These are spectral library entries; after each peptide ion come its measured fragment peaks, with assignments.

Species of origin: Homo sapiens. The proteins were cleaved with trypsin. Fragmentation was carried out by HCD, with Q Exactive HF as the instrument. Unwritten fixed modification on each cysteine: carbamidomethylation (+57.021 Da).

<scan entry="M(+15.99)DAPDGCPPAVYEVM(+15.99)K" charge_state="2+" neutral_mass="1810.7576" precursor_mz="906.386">
<masses>129.102 136.075 147.113 152.057 199.071 213.087 242.077 245.059 263.070 270.108 287.135 294.148 316.097 334.107 339.130 365.218 393.217 402.144 430.139 501.176 522.260 621.321 657.323 685.324 699.243 708.339 739.836 756.392 763.236 784.391 794.350 888.488 952.481 985.535 1049.532 1202.590 1266.583 1381.614 1414.670 1478.664</masses>
<heights>9 8 7 7 11 9 9 6 87 27 14 13 6 73 6 7 13 19 29 6 9 11 11 20 7 6 13 14 10 7 10 10 15 59 100 8 9 7 24 26</heights>
<annotation>"y1-H2O" "imm Y" "y1" "" "b2-CH4SO" "internal PD" "" "b2-H2O" "b2" "b3-CH4SO" "" "y2" "b3-H2O" "b3" "" "internal PPAV" "y3" "" "internal PDGC" "" "y4" "y5-CH4SO" "internal PPAVYE" "y5" "b7-CH4SO" "" "y13^2" "" "b7" "y6" "" "y8-CH4SO" "y8" "y9-CH4SO" "y9" "y11-CH4SO" "y11" "y12" "y13-CH4SO" "y13"</annotation>
</scan>
Est. probability: 99%

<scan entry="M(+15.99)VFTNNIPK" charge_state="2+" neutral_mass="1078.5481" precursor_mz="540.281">
<masses>120.081 127.086 129.102 130.086 136.076 147.113 155.118 157.134 158.092 167.082 175.119 185.092 197.129 215.139 219.116 225.123 226.155 244.166 247.112 272.172 280.165 298.176 313.136 325.136 354.163 368.143 380.142 397.169 409.169 411.149 426.195 440.175 440.712 448.250 469.201 477.209 522.304 686.382 833.456 836.274</masses>
<heights>21 8 28 12 18 27 22 11 7 7 34 12 11 16 45 9 13 100 10 12 12 9 10 13 8 18 7 37 14 8 11 13 8 7 33 8 11 8 15 11</heights>
<annotation>"imm F" "" "y1-H2O" "y1-NH3" "" "y1" "" "" "" "" "" "" "" "" "a2" "" "y2-H2O" "y2" "b2" "" "" "" "" "" "" "" "" "" "" "" "" "" "" "" "" "internal FTNN" "" "y6" "y7" ""</annotation>
</scan>
Est. probability: 99%